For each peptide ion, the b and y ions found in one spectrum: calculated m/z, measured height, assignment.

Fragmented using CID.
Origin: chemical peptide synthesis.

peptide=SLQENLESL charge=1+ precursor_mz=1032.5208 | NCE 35
329.182 = 1.5 b3
348.177 = 0.7 y3
458.225 = 5.7 b4
461.261 = 0.5 y4
572.267 = 13.7 b5
575.304 = 7.5 y5
685.352 = 78.6 b6
704.346 = 9.7 y6
814.394 = 100.0 b7
832.405 = 23.3 y7
901.426 = 66.7 b8
945.489 = 0.7 y8

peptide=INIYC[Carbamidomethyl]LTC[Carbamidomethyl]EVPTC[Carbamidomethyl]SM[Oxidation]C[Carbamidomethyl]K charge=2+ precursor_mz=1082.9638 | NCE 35
307.143 = 0.1 y2
341.218 = 0.5 b3
454.179 = 0.8 y3
504.282 = 0.7 b4
541.211 = 3.0 y4
644.245 = 0.1 y10²⁺
664.312 = 2.4 b5
694.769 = 0.1 y11²⁺
701.242 = 2.5 y5
751.311 = 0.1 y12²⁺
777.396 = 2.5 b6
802.289 = 1.8 y6
831.327 = 0.9 y13²⁺
878.444 = 2.3 b7
899.342 = 100.0 y7
912.858 = 4.8 y14²⁺
998.410 = 11.2 y8
1026.422 = 0.2 y16²⁺
1038.475 = 2.7 b8
1127.453 = 5.6 y9
1167.517 = 6.6 b9
1266.586 = 35.5 b10
1287.484 = 9.3 y10
1363.638 = 0.5 b11
1388.531 = 9.6 y11
1464.686 = 0.9 b12
1501.615 = 3.4 y12
1624.717 = 1.3 b13
1661.646 = 3.8 y13
1711.749 = 0.2 b14
1824.709 = 0.7 y14
1858.784 = 0.5 b15
1937.793 = 0.1 y15

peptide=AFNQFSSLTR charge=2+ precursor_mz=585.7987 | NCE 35
175.119 = 2.9 y1
219.113 = 11.0 b2
276.167 = 19.5 y2
333.156 = 9.1 b3
389.251 = 12.0 y3
419.725 = 0.9 y7²⁺
461.214 = 25.8 b4
476.283 = 96.2 y4
476.746 = 96.2 y8²⁺
550.280 = 13.0 y9²⁺
563.315 = 100.0 y5
608.283 = 35.6 b5
695.315 = 11.3 b6
710.383 = 99.7 y6
782.347 = 2.9 b7
838.442 = 33.6 y7
895.431 = 7.9 b8
952.485 = 52.8 y8
996.479 = 6.4 b9
1099.553 = 0.1 y9

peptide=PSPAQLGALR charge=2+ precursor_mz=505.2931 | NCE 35
175.119 = 0.9 y1
185.092 = 8.7 b2
282.145 = 0.2 b3
288.203 = 0.8 y2
329.206 = 0.5 y6²⁺
353.182 = 1.6 b4
359.240 = 1.3 y3
364.724 = 0.1 y7²⁺
413.251 = 100.0 y8²⁺
416.262 = 10.0 y4
456.767 = 9.8 y9²⁺
481.241 = 1.7 b5
529.346 = 6.7 y5
594.325 = 3.7 b6
651.346 = 0.7 b7
657.404 = 7.1 y6
722.383 = 0.6 b8
728.441 = 3.1 y7
825.494 = 46.4 y8
835.467 = 1.1 b9
912.526 = 3.5 y9

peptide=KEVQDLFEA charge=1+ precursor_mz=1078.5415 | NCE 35
357.213 = 6.6 b3
366.166 = 0.1 y3
479.250 = 0.4 y4
485.272 = 7.1 b4
594.277 = 1.2 y5
600.299 = 27.0 b5
713.383 = 40.0 b6
722.336 = 4.8 y6
821.404 = 1.9 y7
860.451 = 82.5 b7
950.447 = 1.4 y8
989.494 = 100.0 b8

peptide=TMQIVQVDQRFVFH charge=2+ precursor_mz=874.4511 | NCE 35
303.145 = 21.6 y2
361.154 = 16.6 b3
402.214 = 4.1 y3
474.238 = 13.2 b4
549.282 = 10.9 y4
573.307 = 13.2 b5
588.301 = 100.0 y9²⁺
600.314 = 16.3 b10²⁺
694.378 = 8.8 y11²⁺
701.365 = 43.1 b6
705.383 = 26.1 y5
723.382 = 15.0 b12²⁺
758.407 = 16.7 y12²⁺
800.433 = 20.5 b7
823.927 = 19.0 y13²⁺
833.442 = 72.0 y6
915.460 = 17.3 b8
948.469 = 26.0 y7
1043.519 = 1.7 b9
1047.537 = 26.2 y8
1175.596 = 32.6 y9
1199.620 = 8.6 b10
1274.664 = 23.3 y10
1346.688 = 18.5 b11
1387.748 = 6.4 y11
1445.757 = 83.3 b12
1592.825 = 76.0 b13

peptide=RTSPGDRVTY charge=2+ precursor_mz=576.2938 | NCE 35
182.081 = 4.8 y1
250.135 = 0.2 b5²⁺
258.156 = 4.0 b2
283.129 = 11.4 y2
307.648 = 0.3 b6²⁺
327.166 = 1.4 y5²⁺
345.188 = 12.6 b3
355.677 = 1.0 y6²⁺
382.197 = 1.0 y3
385.699 = 46.4 b7²⁺
404.203 = 5.9 y7²⁺
435.233 = 7.9 b8²⁺
442.241 = 1.5 b4
447.719 = 3.6 y8²⁺
485.757 = 42.4 b9²⁺
498.243 = 0.5 y9²⁺
499.262 = 4.5 b5
538.298 = 99.3 y4
614.289 = 100.0 b6
653.325 = 1.5 y5
710.347 = 3.0 y6
770.390 = 2.3 b7
807.400 = 19.2 y7
869.459 = 0.2 b8
894.432 = 16.6 y8
970.506 = 3.0 b9
995.479 = 21.9 y9

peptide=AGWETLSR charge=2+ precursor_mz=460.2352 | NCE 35
175.119 = 3.8 y1
238.645 = 0.1 y4²⁺
262.151 = 21.2 y2
303.166 = 0.1 y5²⁺
315.145 = 21.5 b3
375.235 = 20.4 y3
396.206 = 100.0 y6²⁺
424.717 = 6.8 y7²⁺
444.188 = 24.0 b4
476.283 = 58.1 y4
545.235 = 7.5 b5
605.325 = 60.7 y5
658.320 = 10.0 b6
745.352 = 3.1 b7
791.405 = 7.4 y6
848.426 = 5.0 y7